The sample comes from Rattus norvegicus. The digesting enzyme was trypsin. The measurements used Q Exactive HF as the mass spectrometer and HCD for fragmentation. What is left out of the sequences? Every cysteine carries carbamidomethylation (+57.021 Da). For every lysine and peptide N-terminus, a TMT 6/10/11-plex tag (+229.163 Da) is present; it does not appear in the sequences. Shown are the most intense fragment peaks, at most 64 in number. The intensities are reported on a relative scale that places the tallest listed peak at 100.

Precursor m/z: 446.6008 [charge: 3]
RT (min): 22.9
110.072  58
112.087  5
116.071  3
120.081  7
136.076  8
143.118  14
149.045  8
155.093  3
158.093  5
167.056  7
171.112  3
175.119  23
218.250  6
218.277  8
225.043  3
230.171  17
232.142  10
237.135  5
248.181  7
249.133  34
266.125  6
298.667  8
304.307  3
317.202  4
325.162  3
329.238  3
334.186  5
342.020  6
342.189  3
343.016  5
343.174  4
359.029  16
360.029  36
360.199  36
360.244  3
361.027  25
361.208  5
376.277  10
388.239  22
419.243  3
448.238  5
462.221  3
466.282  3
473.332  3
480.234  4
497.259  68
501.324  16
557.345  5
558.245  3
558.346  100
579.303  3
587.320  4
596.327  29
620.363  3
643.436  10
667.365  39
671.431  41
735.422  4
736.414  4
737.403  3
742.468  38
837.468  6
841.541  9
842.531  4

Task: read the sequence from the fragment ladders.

The precursor at m/z 446.6008, charge 3+, has a neutral mass of 1336.781 Da.

The y ions, taken from the C-terminus, build up from water plus a proton (19.018):
y1 175.119: +156.101 = R
y2 232.142: +57.023 = G
y3 360.199: +128.057 = Q
y4 497.259: +137.060 = H
y5 596.327: +99.068 = V
y6 667.365: +71.038 = A
y8 837.468: +170.103 = maybe A + V, or G + L/I; order not shown
MH+ exceeds the last y ion by 500.32, corresponding to a stretch of undetermined residues

The b series is read from the N-terminus and starts from a proton (1.007):
b1 317.202: +316.195 = S with the terminal +229.16
b2 388.239: +71.037 = A
b3 501.324: +113.085 = L/I
b4 558.346: +57.022 = G
b5 671.431: +113.085 = L/I
b6 742.468: +71.037 = A
b7 841.541: +99.073 = V

Calculated mass 1336.778 Da; matched peptide SALGIAVHQGR. The mass differences alone cannot distinguish L from I.

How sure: 99%
Identified fragments:
y1: 175.119
y2: 232.142
y3: 360.199
y4: 497.259
y4(2+): 249.133
y5: 596.327
y5(2+): 298.667
y6: 667.365
y6(2+): 334.186
y8: 837.468
y8(2+): 419.243
b1: 317.202
b2: 388.239
b3: 501.324
b4: 558.346
b5: 671.431
b6: 742.468
b7: 841.541
y1-NH3: 158.093
y3-H2O: 342.189
y3-NH3: 343.174
y4-NH3: 480.234
y5-NH3: 579.303
a2: 360.244
a3: 473.332
a5: 643.436
LG-CO internal: 143.118
LG internal: 171.112
VH internal: 237.135
HQ internal: 266.125
imm H: 110.072
imm R-NH3: 112.087
cleaved tag: 230.171